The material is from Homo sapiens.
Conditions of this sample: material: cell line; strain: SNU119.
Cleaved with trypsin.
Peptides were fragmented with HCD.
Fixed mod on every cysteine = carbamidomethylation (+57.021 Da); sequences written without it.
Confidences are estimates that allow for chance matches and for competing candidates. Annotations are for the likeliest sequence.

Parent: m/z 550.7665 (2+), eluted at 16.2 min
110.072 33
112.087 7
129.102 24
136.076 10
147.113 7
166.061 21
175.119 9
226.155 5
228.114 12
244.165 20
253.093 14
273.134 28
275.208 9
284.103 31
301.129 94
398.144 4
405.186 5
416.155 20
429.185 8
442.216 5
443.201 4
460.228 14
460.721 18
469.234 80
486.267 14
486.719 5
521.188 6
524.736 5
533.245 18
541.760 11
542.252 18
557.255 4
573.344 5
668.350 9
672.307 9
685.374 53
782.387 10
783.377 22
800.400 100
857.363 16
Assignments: 110.072 -> imm H; 112.087 -> imm R-NH3; 129.102 -> y1-H2O; 136.076 -> imm Y; 147.113 -> y1; 226.155 -> y2-H2O; 244.165 -> y2; 253.093 -> int. HD; 273.134 -> a2; 301.129 -> b2; 398.144 -> b3-H2O; 416.155 -> b3; 429.185 -> b7++; 442.216 -> int. GNRN; 443.201 -> int. DGNR; 460.228 -> y8-H2O++; 460.721 -> y8-NH3++; 469.234 -> y8++; 541.760 -> p-H2O++; 542.252 -> p-NH3++; 668.350 -> y6-NH3; 685.374 -> y6; 782.387 -> y7-H2O; 783.377 -> y7-NH3; 800.400 -> y7; 857.363 -> b7
Sequence: YHDGNRNPK 0.99
Calculated monoisotopic mass: 1099.5159 Da
Error: +2.3 ppm
Matched intensity: 81%
Cleavages seen: 5 of 8
Source protein: Prolyl 4-hydroxylase subunit alpha-1 (P4HA1, P13674)
Taxon: Homo sapiens